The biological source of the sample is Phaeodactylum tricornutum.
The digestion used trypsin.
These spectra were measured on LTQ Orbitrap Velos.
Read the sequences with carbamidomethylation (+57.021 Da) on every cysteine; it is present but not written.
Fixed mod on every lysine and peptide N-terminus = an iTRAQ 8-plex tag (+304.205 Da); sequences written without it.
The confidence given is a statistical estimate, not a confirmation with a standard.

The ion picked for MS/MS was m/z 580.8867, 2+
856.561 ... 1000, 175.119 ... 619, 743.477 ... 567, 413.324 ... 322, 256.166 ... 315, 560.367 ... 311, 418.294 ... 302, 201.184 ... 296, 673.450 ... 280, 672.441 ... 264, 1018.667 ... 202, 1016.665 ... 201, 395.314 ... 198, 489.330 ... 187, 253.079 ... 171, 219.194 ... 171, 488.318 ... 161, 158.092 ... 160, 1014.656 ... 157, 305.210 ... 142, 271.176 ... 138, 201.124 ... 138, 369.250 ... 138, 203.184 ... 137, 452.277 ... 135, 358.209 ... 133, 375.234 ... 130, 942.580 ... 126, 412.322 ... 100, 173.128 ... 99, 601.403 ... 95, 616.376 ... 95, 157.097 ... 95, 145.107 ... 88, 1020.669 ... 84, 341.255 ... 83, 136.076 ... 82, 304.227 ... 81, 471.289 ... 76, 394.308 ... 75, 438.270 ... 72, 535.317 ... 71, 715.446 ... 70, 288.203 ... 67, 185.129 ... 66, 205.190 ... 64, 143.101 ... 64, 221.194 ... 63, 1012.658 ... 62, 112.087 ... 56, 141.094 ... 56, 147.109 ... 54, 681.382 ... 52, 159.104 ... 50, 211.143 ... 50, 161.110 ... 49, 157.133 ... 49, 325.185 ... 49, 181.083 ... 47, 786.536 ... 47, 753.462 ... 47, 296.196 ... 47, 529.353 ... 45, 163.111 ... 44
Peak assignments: 112.087 [immonium R-NH3], 158.092 [y1-NH3], 175.119 [y1], 256.166 [AAL internal], 271.176 [y2-NH3], 288.203 [y2], 305.210 [tag ion], 358.209 [y3-NH3], 369.250 [AALL internal], 375.234 [y3], 418.294 [b1], 471.289 [y4-NH3], 488.318 [y4], 489.330 [b2], 560.367 [b3], 601.403 [y5], 672.441 [y6], 673.450 [b4], 743.477 [y7], 786.536 [b5]
Peptide: LAALLSLR [confident]
Modified residues: only the fixed ones; Chemical formula: C46[13C]7H97N14[15N]O13; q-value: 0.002; From protein: SUN domain-containing protein (PHATR_46912, B5Y466); Organism: Phaeodactylum tricornutum; Measured neutral mass: 1159.759 Da